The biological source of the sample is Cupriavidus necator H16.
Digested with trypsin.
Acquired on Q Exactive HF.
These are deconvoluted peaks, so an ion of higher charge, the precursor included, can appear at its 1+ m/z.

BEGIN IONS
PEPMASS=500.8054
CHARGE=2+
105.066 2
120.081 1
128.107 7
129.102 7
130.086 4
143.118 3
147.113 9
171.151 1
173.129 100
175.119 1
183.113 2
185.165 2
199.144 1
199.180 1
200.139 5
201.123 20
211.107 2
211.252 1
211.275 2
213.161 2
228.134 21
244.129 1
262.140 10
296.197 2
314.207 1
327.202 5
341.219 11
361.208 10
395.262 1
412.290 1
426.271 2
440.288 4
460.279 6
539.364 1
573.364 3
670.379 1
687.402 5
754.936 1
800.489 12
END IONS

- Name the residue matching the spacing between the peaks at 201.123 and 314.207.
  The spacing comes out at 113.084. That corresponds to leucine or isoleucine (L/I), residue mass 113.084.

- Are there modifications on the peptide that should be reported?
  No, nothing to report.

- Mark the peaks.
  y1 +K	147.113
y2 +D	262.140
y3 +V	361.208
y4 +V	460.279
y5 +I	573.364
y6 +N	687.402
y7 +L	800.489
b2 +SI	201.123
b3 +L	314.207
y1-H2O	129.102
y1-NH3	130.086
y2-H2O	244.129
y6-NH3	670.379
b2-H2O	183.113
b3-H2O	296.197
a2	173.129
VV-CO internal	171.151
IV-CO internal	185.165
VV internal	199.144
LN-CO internal	200.139
IV internal	213.161
LN internal	228.134
NIV internal	327.202
ILN internal	341.219
NIVV internal	426.271
LNIV internal	440.288

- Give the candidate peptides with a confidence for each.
  SILNIVVDK (99%)

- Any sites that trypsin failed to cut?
  The peptide contains none.

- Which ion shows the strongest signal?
  The identity of the m/z 173.129 peak is a2: the first 2 residues (SI), charge 1+, minus CO.